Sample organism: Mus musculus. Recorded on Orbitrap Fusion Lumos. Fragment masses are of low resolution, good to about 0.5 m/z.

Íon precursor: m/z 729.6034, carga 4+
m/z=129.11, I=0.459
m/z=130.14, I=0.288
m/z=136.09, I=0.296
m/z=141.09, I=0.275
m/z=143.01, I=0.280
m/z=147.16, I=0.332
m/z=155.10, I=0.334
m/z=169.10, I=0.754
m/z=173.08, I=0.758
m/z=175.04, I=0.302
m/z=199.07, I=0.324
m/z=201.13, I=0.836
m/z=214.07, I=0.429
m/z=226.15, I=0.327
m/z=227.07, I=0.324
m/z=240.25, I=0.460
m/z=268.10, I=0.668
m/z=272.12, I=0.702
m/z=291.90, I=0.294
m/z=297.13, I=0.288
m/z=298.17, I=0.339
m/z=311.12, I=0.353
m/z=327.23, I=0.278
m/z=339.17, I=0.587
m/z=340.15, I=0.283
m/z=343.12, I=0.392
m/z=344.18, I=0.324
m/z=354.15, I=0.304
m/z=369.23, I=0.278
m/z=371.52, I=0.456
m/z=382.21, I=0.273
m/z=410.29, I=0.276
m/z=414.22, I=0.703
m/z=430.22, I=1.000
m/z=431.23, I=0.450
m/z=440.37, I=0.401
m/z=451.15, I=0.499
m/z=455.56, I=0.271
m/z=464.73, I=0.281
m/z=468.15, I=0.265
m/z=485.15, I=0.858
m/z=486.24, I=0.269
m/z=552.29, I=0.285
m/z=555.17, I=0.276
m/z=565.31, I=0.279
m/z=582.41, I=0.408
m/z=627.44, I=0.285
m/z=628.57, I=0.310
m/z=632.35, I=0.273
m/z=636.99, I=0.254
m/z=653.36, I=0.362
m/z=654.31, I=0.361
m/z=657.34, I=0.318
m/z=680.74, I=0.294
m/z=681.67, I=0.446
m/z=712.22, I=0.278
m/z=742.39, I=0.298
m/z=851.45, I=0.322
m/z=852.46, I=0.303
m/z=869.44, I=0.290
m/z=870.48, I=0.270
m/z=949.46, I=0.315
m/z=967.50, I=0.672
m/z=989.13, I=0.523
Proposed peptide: unassigned
Precursor neutral mass: 2914.384 Da